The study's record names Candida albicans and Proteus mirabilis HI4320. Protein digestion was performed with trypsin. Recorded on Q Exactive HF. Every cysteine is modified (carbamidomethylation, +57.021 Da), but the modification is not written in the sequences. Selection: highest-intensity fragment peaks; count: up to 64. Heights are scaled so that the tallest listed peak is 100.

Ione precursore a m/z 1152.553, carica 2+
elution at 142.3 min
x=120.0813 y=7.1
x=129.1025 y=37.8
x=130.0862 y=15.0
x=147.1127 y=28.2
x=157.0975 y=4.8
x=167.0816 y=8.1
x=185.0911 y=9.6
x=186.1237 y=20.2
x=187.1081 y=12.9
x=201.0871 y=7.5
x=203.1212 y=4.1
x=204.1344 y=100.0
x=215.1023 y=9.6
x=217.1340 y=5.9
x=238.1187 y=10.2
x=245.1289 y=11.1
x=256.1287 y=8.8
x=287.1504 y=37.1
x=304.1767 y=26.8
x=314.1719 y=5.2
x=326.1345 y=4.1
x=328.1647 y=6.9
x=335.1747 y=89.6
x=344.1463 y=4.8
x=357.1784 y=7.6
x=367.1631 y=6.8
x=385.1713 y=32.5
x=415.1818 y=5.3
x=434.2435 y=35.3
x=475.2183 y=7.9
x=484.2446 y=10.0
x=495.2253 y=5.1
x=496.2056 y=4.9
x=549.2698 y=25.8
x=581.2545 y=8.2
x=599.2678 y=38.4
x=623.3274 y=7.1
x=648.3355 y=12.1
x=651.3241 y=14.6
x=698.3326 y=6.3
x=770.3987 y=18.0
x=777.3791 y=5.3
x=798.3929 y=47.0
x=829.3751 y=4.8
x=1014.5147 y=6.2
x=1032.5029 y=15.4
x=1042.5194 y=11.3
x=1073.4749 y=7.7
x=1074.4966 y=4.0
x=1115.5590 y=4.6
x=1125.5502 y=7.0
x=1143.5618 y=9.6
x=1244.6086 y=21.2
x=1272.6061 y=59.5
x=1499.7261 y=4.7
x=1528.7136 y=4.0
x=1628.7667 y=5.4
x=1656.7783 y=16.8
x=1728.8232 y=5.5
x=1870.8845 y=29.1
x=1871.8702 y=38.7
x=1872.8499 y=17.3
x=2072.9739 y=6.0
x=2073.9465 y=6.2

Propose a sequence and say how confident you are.
FRPSYFPFTEPSAEVDVMGK
Posterior probability: 99%

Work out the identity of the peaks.
147.1127 y1
204.1344 y2
335.1747 y3
434.2435 y4
549.2698 y5
648.3355 y6
777.3791 y7
1032.5029 y10
304.1767 b2
651.3241 b5
798.3929 b6
1042.5194 b8
1143.5618 b9
1272.6061 b10
1656.7783 b14
129.1025 y1-H2O
130.0862 y1-NH3
186.1237 y2-H2O
187.1081 y2-NH3
287.1504 b2-NH3
1125.5502 b9-H2O
623.3274 a5
770.3987 a6
1014.5147 a8
1244.6086 a10
1628.7667 a14
157.0975 int. PS-CO
167.0816 int. PS-H2O
185.0911 int. PS
201.0871 int. AE
215.1023 int. VD
217.1340 int. FP-CO
238.1187 int. PSA-H2O
245.1289 int. FP
256.1287 int. PSA
314.1719 int. VDV
326.1345 int. EVD-H2O
344.1463 int. EVD
385.1713 int. EPSA
415.1818 int. TEPS
475.2183 int. PFTE
495.2253 int. PSYF
599.2678 int. PSAEVD
120.0813 F immonium

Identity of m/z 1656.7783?
m/z 1656.7783 is labelled b14, which refers to the first 14 residues (FRPSYFPFTEPSAE), charge 1+.

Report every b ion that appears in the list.
b2, b5, b6, b8, b9, b10 and b14.